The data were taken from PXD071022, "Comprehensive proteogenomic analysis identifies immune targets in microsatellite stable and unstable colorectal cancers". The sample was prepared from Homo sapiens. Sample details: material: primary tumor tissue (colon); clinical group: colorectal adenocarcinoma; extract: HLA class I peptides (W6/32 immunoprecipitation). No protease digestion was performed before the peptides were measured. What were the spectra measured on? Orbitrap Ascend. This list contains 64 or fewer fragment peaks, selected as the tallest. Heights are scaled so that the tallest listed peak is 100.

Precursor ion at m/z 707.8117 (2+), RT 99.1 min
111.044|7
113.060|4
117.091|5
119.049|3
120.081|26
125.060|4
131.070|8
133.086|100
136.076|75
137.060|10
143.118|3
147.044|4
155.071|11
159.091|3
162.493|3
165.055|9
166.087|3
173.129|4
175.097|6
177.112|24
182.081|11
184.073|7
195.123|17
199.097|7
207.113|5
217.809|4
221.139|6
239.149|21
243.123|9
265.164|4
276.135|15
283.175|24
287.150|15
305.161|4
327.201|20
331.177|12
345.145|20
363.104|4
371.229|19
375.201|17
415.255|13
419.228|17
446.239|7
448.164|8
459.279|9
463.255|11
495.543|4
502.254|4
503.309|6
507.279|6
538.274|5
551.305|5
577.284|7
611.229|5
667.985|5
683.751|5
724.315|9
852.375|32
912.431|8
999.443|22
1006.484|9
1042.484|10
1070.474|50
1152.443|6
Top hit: M(+15.99)YHYLQFAYY
Chance of being right: 0.99
Mods: oxidation on M1
Formula: C70H87N13O17S
Calculated monoisotopic mass: 1413.6064 Da
Error: +1.8 ppm
Share of listed intensity explained: 34%
Measured neutral mass: 1413.609 Da
Order taken from the database: M1-H3
Fragment matches: {"immonium Y": 136.076, "b8": 1070.474, "b6": 852.375, "immonium F": 120.081, "b7": 999.443, "y2": 345.145, "y1": 182.081, "a8": 1042.484, "b5": 724.315, "b8-CH4SO": 1006.484, "b3": 448.164, "b4": 611.229}